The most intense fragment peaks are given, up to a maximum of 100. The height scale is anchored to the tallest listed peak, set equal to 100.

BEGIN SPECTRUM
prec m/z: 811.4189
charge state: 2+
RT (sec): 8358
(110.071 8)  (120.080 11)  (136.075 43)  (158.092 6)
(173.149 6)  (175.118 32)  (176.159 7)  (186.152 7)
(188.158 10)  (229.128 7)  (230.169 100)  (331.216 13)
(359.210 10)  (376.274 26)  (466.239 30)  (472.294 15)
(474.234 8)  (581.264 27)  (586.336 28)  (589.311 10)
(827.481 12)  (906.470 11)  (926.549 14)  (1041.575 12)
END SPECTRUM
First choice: (tmt)-ELNIQVDDGYAR [high, 99%]
Chemical formula: C67[13C]4H113N18[15N]O24; Theoretical neutral mass: 1620.8310 Da; Precursor mass error: -4.8 ppm; Intensity explained: 77%; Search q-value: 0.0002; From protein: 1-phosphatidylinositol 4,5-bisphosphate phosphodiesterase delta-1 (Plcd1, P10688); Organism: Rattus norvegicus; Order not fixed by the main ion series: I4-Q5, G9-A11
Explained peaks: 175.118 [y1+ +R]; 466.239 [y4+ +GYA]; 581.264 [y5+ +D]; 359.210 [b1+ +(tmt)-E]; 472.294 [b2+ +L]; 586.336 [b3+ +N]; 827.481 [b5+ +IQ]; 926.549 [b6+ +V]; 1041.575 [b7+ +D]; 158.092 [y1-NH3+]; 229.128 [y2-NH3+]; 331.216 [a1+]; 136.075 [immonium Y]; 230.169 [intact tag]

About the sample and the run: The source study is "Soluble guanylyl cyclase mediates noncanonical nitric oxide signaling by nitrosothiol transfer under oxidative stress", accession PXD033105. Species in the dataset: Mus musculus and Rattus norvegicus. Cleavage enzyme: trypsin. Instrument used: Q Exactive HF.